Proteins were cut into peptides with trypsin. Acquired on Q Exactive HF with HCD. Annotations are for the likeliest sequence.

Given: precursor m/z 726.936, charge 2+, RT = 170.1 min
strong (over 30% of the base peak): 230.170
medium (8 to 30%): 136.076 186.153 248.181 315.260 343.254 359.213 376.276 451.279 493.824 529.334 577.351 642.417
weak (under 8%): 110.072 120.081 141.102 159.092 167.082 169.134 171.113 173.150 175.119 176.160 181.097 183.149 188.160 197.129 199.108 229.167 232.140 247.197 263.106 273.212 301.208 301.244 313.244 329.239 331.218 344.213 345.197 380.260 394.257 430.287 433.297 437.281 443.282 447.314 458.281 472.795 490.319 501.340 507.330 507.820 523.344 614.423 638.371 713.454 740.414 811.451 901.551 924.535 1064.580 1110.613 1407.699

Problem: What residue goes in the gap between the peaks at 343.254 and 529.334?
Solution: The gap equals 186.080 and corresponds to tryptophan (W), which has a residue mass of 186.079.

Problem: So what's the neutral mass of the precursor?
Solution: M = (m/z − 1.00728) × 2 = 1451.857 Da.

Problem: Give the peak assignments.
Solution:
230.170  whole tag
343.254  b1
376.276  y1
315.260  a1
136.076  immonium Y
529.334  b2
577.351  y4
642.417  b3
811.451  y6
740.414  y5
490.319  y3
713.454  b4
501.340  a2
159.092  immonium W
924.535  y7
433.297  y2
614.423  a3
1110.613  y8

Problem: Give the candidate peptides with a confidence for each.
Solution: [+229.1629]-LWLAYSGGK[+229.1629]
How sure: 0.99

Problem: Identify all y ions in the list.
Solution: y1, y2, y3, y4, y5, y6, y7 and y8.